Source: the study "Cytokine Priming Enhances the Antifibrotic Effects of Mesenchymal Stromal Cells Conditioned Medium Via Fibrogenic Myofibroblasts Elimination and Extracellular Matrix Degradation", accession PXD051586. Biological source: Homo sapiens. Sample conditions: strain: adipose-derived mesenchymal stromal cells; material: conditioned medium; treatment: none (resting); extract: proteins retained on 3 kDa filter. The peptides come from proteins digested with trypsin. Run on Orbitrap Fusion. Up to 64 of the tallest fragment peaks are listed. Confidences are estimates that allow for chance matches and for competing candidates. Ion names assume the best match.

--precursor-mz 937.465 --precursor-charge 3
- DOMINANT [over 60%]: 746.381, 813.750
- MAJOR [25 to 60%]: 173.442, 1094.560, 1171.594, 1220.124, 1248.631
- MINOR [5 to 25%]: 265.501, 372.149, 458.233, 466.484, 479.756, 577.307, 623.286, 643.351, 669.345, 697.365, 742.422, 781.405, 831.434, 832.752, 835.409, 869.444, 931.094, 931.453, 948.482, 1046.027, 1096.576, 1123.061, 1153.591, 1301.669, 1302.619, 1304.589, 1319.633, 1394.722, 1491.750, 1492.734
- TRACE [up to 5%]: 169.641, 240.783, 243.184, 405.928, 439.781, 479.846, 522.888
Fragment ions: y4 = 458.233; y6 = 643.351; y7 = 742.422; y11 = 1096.576; y12 = 1153.591; y12 2+ = 577.307; y14 2+ = 669.345; y15 = 1394.722; y16 = 1491.750; y16 2+ = 746.381; y18 2+ = 831.434; y22 2+ = 1046.027; y23 2+ = 1094.560; y24 2+ = 1123.061; y25 2+ = 1171.594; y26 2+ = 1220.124; y27 2+ = 1248.631; y27 3+ = 832.752; b4 = 372.149; b7 = 623.286; b14 = 1319.633; b14-NH3 = 1302.619; prec-H2O 3+ = 931.453
Sequence: GEQGPPGPPGFQGLPGPSGPAGEVGKPGER [very strong, 99%]
Mods: none
Chemical formula: C123H188N36O40
Bonds covered: 15 of 29
Organism: Homo sapiens
Precursor neutral mass: 2809.373 Da
Stretches of unproven order: G1-Q3, P9-Q12, G13-L14, P17-S18, P20-E23, G25-K26, P27-R30